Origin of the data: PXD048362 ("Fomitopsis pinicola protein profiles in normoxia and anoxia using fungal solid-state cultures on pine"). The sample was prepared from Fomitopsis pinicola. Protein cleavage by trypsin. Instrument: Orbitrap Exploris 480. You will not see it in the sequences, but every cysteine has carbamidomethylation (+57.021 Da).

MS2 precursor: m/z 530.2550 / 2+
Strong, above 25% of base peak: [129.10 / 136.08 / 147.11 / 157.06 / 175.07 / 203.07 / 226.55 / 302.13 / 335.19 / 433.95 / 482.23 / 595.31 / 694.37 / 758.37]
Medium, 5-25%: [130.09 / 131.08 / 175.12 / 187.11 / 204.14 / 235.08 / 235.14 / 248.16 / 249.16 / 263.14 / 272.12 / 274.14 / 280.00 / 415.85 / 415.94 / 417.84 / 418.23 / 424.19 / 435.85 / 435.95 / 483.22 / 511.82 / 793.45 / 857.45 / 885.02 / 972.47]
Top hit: SDVYIM(+15.99)STK (firm)
Chemical formula: C45H74N10O17S
Calculated mass: 1058.4954 Da
Matched intensity: 68%
Backbone bonds with an ion: 8 of 8
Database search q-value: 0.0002
From protein: FAD/NAD-binding domain-containing protein (FOMPIDRAFT_143501, S8F254)
Measured neutral mass: 1058.495 Da
Order not fixed by the main ion series: none
Peaks accounted for:
y1-H2O 129.10
y1-NH3 130.09
Y immonium 136.08
y1 147.11
a2 175.07
b2 203.07
int(M(+15.99)S) 235.08
int(VY-CO) 235.14
y2 248.16
int(VY) 263.14
a3 274.14
b3 302.13
y3 335.19
y4-CH4SO 418.23
int(YIM(+15.99)) 424.19
y4 482.23
y5 595.31
y6-CH4SO 694.37
y6 758.37
y7-CH4SO 793.45
y7 857.45
y8 972.47